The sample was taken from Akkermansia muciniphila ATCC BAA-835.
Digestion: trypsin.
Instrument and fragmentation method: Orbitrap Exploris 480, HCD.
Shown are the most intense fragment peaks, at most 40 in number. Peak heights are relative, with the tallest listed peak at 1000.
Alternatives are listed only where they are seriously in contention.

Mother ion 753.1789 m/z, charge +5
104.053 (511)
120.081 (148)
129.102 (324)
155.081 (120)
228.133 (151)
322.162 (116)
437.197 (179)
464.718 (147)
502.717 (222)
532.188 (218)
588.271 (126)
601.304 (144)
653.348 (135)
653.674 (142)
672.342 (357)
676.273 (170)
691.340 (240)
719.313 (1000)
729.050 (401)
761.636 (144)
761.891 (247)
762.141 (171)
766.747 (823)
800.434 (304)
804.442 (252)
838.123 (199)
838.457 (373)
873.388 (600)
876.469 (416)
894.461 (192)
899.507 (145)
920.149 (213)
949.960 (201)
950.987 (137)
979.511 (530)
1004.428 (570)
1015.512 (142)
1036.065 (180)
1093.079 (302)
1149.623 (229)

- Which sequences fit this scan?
  SGARESMPGMMDTILNLGLNEKSVEAMVKATNNPR
Confidence in the match: confident, 99%

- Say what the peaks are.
    104.053 imm M
  155.081 internal-PG
  228.133 internal-LN
  437.197 b9^2+
  502.717 b10^2+
  532.188 internal-PGMMD
  588.271 b6
  601.304 y5
  653.348 y18^3+
  672.342 y6
  676.273 b13^2+
  719.313 b7
  729.050 y20^3+
  766.747 y21^3+
  800.434 y7
  804.442 y22^3+
  838.123 y23^3+
  838.457 y23^3+ isotope
  873.388 b9
  876.469 y24^3+
  894.461 y16^2+
  899.507 y8
  920.149 y25^3+
  950.987 y17^2+
  979.511 y18^2+
  1004.428 b10
  1093.079 y20^2+
  1149.623 y21^2+